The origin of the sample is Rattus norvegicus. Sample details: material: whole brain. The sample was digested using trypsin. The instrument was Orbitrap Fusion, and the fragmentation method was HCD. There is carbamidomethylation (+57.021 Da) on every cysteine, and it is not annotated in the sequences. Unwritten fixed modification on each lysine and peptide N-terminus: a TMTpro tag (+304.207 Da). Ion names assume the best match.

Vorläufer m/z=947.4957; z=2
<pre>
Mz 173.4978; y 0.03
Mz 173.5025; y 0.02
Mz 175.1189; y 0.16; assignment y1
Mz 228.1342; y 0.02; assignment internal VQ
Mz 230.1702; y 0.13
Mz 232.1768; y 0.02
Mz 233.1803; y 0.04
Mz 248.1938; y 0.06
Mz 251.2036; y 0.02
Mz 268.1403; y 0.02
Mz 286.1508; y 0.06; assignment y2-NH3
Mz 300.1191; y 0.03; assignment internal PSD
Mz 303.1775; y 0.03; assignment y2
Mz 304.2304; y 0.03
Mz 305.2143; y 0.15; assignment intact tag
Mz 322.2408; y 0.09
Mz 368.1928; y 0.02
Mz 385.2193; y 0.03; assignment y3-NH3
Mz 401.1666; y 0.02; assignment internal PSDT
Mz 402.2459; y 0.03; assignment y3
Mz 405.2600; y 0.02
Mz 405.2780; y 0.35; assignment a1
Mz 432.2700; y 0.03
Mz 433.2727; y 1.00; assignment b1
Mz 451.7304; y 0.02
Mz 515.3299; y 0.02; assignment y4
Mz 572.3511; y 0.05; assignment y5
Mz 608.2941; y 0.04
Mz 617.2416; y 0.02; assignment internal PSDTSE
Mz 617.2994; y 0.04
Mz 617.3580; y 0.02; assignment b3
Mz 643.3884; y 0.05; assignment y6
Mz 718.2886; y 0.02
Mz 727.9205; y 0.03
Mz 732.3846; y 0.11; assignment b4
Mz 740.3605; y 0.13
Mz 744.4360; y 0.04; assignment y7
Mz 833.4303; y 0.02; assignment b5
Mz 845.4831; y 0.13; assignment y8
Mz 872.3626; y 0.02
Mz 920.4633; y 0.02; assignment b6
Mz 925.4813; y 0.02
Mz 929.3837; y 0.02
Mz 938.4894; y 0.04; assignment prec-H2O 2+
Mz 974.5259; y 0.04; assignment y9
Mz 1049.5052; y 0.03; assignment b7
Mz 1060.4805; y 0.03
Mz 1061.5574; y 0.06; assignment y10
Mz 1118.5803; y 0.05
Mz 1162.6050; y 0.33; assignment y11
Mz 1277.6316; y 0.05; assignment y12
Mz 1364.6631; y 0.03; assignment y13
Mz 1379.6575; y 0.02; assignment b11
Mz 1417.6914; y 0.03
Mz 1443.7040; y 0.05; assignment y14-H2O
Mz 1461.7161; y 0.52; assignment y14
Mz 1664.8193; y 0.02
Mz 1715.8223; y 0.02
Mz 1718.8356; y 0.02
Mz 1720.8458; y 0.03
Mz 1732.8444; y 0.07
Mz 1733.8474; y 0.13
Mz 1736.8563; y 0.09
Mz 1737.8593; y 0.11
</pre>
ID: QPSDTSETTAGLVQR (99%)
Modified residues: only the fixed ones
Molecular formula: C72[13C]7H133N21[15N]2O30
Error: +0.2 ppm
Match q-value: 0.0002
Protein: Rho guanine nucleotide exchange factor 11 (Arhgef11, Q9ES67)
Location: 49-63
Measured neutral mass: 1892.977 Da